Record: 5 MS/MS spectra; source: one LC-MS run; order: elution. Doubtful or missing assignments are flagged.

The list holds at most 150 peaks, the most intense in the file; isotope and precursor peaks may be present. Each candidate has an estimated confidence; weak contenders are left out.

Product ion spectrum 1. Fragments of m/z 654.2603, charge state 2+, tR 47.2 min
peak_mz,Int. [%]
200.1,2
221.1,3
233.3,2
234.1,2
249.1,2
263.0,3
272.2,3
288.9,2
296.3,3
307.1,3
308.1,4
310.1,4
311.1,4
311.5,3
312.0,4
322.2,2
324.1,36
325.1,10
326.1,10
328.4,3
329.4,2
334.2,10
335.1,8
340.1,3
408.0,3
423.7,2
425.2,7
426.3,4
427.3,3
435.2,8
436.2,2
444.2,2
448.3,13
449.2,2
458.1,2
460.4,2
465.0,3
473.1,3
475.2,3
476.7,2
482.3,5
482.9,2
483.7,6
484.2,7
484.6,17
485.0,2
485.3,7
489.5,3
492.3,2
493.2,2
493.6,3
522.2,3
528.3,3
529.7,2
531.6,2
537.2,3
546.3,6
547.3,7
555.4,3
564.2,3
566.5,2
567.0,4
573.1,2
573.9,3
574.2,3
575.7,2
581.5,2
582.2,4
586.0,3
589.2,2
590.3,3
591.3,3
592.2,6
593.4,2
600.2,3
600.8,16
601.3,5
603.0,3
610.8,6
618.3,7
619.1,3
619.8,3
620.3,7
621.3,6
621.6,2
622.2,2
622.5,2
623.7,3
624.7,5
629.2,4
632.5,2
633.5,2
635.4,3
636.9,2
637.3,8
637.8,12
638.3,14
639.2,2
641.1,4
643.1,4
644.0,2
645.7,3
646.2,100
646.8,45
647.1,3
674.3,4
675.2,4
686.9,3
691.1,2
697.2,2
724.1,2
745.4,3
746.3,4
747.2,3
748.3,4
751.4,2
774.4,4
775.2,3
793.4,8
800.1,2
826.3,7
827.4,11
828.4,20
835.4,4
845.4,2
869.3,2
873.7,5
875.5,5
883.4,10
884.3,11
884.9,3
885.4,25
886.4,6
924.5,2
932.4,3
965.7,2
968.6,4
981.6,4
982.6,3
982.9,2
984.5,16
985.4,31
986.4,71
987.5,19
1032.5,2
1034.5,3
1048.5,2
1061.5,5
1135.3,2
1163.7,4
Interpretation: YC[Carbamidomethyl]TGPYMC[Carbamidomethyl]GAK
ID confidence: outside chance
Lower-ranked matches: nothing close
Precursor neutral mass: 1306.506 Da
Peak labels:
m/z 324.1: b2
m/z 425.2: b3
m/z 435.2: y4
m/z 436.2: y4 M+1
m/z 482.3: b4
m/z 646.2: precursor-NH3++
m/z 826.3: y7
m/z 883.4: y8
m/z 984.5: y9

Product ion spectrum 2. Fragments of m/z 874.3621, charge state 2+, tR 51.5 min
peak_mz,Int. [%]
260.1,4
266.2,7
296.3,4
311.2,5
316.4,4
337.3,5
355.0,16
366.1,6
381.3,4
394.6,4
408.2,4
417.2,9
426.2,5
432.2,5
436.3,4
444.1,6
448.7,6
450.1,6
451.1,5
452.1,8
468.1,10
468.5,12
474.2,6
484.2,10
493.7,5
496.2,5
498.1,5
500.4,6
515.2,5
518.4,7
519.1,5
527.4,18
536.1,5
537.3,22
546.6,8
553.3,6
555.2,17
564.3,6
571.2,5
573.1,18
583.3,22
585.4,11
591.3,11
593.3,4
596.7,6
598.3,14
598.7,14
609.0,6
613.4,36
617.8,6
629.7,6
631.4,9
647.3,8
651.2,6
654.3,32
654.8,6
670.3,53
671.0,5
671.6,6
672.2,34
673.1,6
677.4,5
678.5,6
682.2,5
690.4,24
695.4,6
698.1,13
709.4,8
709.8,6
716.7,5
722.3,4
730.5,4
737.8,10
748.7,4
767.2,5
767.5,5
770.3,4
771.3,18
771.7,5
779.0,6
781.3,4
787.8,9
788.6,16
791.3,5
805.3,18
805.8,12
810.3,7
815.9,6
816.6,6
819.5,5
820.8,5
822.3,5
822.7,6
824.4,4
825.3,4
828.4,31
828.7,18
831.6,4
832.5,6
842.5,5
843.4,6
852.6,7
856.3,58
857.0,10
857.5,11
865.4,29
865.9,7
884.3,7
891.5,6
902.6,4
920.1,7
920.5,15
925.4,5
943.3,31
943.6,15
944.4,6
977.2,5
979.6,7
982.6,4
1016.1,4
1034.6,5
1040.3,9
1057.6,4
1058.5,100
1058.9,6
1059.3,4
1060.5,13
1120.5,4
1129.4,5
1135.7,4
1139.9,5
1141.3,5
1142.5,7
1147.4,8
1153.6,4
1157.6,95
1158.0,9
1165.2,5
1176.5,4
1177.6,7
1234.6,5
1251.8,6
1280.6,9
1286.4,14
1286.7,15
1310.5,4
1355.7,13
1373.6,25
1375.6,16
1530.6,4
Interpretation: DGTTSEVDDGTSDLHQA
ID confidence: secure
Lower-ranked matches: nothing close
Error: -4.8 ppm | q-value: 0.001 | Precursor neutral mass: 1746.710 Da | Residues the ladder does not order: D1-G2, Q16-A17
Peak labels:
m/z 355.0: y3
m/z 444.1: b5-H2O
m/z 468.5: y4
m/z 573.1: b6-H2O
m/z 583.3: y5
m/z 591.3: b6
m/z 670.3: y6
m/z 672.2: b7-H2O
m/z 673.1: b7-H2O M+1
m/z 690.4: b7
m/z 737.8: y14++
m/z 771.3: y7
m/z 788.6: y15++
m/z 805.3: b8
m/z 828.4: y8
m/z 865.4: precursor-H2O++
m/z 920.5: b9
m/z 925.4: y9-H2O
m/z 943.3: y9
m/z 1058.5: y10
m/z 1060.5: b11-H2O
m/z 1147.4: b12-H2O
m/z 1157.6: y11
m/z 1280.6: b13
m/z 1286.7: y12
m/z 1355.7: y13-H2O
m/z 1373.6: y13
m/z 1375.6: b14-H2O
m/z 1530.6: b15

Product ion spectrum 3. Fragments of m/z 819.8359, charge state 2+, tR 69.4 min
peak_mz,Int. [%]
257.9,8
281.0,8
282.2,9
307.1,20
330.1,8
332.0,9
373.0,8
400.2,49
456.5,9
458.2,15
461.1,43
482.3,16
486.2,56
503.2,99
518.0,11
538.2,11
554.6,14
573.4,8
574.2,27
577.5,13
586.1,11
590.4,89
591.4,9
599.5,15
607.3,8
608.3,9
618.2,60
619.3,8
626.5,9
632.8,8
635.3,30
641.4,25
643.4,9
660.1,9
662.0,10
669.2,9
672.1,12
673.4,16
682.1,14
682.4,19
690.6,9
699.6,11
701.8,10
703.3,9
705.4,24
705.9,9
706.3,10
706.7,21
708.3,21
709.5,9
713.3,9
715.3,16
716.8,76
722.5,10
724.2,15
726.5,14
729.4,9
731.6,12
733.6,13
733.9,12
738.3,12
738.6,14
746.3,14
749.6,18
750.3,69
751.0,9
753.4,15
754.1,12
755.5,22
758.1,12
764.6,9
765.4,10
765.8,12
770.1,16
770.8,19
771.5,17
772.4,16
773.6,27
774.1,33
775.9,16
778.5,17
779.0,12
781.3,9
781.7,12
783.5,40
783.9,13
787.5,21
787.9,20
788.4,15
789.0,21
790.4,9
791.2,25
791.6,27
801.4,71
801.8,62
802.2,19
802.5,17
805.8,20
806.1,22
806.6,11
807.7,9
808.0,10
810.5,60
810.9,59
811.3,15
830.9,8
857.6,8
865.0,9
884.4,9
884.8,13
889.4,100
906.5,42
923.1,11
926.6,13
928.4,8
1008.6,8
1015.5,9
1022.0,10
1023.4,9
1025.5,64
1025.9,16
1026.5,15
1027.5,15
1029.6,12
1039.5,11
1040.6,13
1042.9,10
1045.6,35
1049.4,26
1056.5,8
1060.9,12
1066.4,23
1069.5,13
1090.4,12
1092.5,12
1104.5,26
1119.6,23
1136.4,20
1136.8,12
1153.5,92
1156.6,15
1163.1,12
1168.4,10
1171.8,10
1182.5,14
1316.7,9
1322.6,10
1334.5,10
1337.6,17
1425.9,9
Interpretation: [Formyl]-SC[Carbamidomethyl]PISC[Carbamidomethyl]GVC[Carbamidomethyl]SPVC[Carbamidomethyl]K
ID confidence: favoured
Lower-ranked matches: S[Formyl]C[Carbamidomethyl]PISC[Carbamidomethyl]GVC[Carbamidomethyl]SPVC[Carbamidomethyl]K [outside chance]
The peaks do not settle the modification site.
Precursor neutral mass: 1637.657 Da
Peak labels under the best match:
m/z 307.1: y2
m/z 373.0: b3
m/z 458.2: a4
m/z 486.2: b4
m/z 503.2: y4
m/z 590.4: y5
m/z 591.4: y5 M+1
m/z 715.3: b6-H2O
m/z 750.3: y6
m/z 790.4: b7
m/z 810.5: precursor-H2O++
m/z 889.4: b8
m/z 906.5: y8
m/z 1049.4: b9
m/z 1066.4: y9
m/z 1136.4: b10
m/z 1153.5: y10

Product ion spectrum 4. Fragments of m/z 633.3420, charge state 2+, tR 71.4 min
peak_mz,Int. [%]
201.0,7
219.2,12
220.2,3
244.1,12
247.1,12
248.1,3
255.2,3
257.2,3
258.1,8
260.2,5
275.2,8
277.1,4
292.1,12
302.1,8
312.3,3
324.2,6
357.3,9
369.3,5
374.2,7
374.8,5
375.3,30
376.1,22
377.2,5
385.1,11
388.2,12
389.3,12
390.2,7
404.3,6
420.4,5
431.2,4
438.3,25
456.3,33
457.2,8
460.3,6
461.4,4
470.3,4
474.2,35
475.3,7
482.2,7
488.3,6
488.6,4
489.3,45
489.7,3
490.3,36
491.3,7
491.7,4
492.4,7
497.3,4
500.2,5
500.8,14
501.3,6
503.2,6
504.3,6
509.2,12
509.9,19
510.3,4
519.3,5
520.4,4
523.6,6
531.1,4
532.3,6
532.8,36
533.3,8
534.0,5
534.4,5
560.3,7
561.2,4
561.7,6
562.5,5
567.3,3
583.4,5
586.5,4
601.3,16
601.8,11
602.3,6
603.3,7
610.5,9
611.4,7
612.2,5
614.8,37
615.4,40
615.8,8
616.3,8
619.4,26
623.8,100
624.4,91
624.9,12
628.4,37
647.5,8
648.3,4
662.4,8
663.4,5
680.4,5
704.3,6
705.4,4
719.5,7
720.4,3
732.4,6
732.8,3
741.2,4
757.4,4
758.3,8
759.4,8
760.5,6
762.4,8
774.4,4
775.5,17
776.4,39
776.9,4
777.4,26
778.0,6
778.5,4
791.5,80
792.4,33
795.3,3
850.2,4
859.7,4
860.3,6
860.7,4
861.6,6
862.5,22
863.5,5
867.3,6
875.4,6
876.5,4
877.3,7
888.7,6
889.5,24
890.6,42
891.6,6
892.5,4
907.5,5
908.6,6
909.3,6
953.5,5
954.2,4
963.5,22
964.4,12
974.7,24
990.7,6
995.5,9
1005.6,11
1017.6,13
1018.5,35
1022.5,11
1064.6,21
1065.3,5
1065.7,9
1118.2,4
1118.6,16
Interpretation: SLTTAYPGVDIK via the M+1 peak
ID confidence: secure
Lower-ranked matches: nothing close
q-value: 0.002 | Precursor neutral mass: 1264.669 Da (M+1 peak) | Residues the ladder does not order: S1-L2, P7-V9
Peak labels:
m/z 260.2: y2
m/z 302.1: b3
m/z 357.3: y3-H2O
m/z 375.3: y3
m/z 385.1: b4-H2O
m/z 456.3: b5-H2O
m/z 457.2: b5-H2O M+1
m/z 474.2: b5 or y4
m/z 532.8: y10++
m/z 619.4: b6-H2O
m/z 623.8: precursor-H2O++
m/z 628.4: y6
m/z 791.5: y7
m/z 792.4: y7 M+1
m/z 862.5: y8
m/z 863.5: y8 M+1
m/z 890.6: b9
m/z 891.6: b9 M+1
m/z 963.5: y9
m/z 964.4: y9 M+1
m/z 1005.6: b10
m/z 1064.6: y10
m/z 1118.6: b11

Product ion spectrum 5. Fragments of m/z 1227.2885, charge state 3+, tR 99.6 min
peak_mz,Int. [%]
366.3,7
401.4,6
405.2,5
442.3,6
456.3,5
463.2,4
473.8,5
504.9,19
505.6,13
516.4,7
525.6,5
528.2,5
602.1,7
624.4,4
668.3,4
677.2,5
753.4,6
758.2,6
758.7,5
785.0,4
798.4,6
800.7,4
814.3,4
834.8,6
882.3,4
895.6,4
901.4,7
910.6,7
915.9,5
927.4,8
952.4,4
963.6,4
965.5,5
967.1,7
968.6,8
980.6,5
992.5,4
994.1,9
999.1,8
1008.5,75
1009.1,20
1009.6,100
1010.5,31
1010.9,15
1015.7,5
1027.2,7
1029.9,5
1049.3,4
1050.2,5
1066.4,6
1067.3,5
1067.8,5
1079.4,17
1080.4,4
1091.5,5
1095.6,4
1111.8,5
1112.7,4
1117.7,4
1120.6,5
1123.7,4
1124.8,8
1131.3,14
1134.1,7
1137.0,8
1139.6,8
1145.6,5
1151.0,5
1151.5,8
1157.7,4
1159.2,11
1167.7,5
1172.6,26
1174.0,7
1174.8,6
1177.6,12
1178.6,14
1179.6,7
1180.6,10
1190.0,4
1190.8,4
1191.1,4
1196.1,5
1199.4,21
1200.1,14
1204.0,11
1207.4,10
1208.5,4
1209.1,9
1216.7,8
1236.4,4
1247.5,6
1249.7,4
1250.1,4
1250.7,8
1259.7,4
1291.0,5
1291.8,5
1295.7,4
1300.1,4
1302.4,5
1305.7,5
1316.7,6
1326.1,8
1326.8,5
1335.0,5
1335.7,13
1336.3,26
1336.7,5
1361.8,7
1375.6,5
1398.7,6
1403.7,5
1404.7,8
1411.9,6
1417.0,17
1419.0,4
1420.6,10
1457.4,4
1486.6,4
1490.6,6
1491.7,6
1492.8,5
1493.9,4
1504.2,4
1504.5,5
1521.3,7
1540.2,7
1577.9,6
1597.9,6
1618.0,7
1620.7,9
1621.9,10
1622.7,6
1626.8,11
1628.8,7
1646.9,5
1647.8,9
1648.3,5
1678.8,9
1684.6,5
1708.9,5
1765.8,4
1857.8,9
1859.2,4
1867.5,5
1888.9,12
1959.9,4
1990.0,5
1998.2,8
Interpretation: GPVMASEPSPLLGQQQGPLGGGISGGGPAAPPGPPQPYR via the M+3 peak
ID confidence: favoured
Lower-ranked matches: GPVMASEPSPLLGQQQ[Deamidated]GPLGGGISGGGPAAPPGPPQPYR via the M+2 peak [outside chance]
A deamidated peptide is hard to tell from a heavier isotope of the unmodified one.
Precursor neutral mass: 3678.844 Da (M+3 peak)
Peak labels under the best match:
m/z 504.9: y9++
m/z 814.3: y7
m/z 895.6: y20++
m/z 1008.5: y9
m/z 1079.4: y10
m/z 1080.4: y10 M+1
m/z 1247.5: y12
m/z 1249.7: y27++
m/z 1361.8: y14
m/z 1620.7: b16
m/z 1646.9: y35++

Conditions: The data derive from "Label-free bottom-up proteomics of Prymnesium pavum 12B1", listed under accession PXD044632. Sample: Prymnesium parvum. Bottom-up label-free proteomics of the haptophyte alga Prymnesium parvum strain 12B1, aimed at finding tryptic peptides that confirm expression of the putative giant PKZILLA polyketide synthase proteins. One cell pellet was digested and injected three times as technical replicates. Conditions of this sample: strain: 12B1; material: lyophilized cell pellet; extract: tryptic peptides (urea/SDS lysate). The peptides come from proteins digested with trypsin. Peptides were fragmented with CID and the spectra were recorded on Orbitrap Fusion. Fragment m/z values are accurate only to about 0.5.